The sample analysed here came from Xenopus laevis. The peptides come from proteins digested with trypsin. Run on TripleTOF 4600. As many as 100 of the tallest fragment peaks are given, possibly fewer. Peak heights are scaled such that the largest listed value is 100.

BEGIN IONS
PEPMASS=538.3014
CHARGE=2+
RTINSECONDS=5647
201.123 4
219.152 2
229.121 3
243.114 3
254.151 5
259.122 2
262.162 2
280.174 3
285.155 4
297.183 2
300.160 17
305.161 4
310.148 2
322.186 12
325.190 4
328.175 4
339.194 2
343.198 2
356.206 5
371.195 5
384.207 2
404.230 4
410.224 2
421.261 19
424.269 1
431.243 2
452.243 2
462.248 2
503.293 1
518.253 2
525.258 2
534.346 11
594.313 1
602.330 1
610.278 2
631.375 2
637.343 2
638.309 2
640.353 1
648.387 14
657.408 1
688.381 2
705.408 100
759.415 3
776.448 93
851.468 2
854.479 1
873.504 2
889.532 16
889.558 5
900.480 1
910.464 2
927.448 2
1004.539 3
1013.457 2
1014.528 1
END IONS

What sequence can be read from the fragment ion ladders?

For the precursor at m/z 538.3014 in charge state 2+, the neutral mass is 1074.588 Da.

y series, read from the C-terminus, starting from water plus a proton (19.018):
y2 322.186: +303.168 = a gap that could be F + R
y3 421.261: +99.075 = V
y4 534.346: +113.085 = L/I
y5 648.387: +114.041 = N
y6 705.408: +57.021 = G
y7 776.448: +71.040 = A
y8 889.532: +113.084 = L/I
MH+ minus the last y ion: 186.06 = a gap that could be W, or A + D, or E + G

b ladder (N-terminus first), start = proton (1.007):
b(n) 300.160: +299.153 = a gap that could be L/I + W
b(n) 371.195: +71.035 = A

Combined: <186.06>LAGNLV<303.168>. These steps give only the mass of each gap. Any L could be I.

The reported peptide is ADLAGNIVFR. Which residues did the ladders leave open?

- AD: calculated 186.064, observed 186.06
- FR: calculated 303.170, observed 303.168
Calculated mass 1074.582 Da; observed 1074.588 Da.

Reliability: 0.99
Marked peaks:
mz,ion
201.123,DL-CO internal
229.121,DL internal
300.160,b3
305.161,y2-NH3
322.186,y2
343.198,a4
371.195,b4
404.230,y3-NH3
421.261,y3
534.346,y4
637.343,b7-H2O
638.309,b7-NH3
648.387,y5
688.381,y6-NH3
705.408,y6
759.415,y7-NH3
776.448,y7
889.532,y8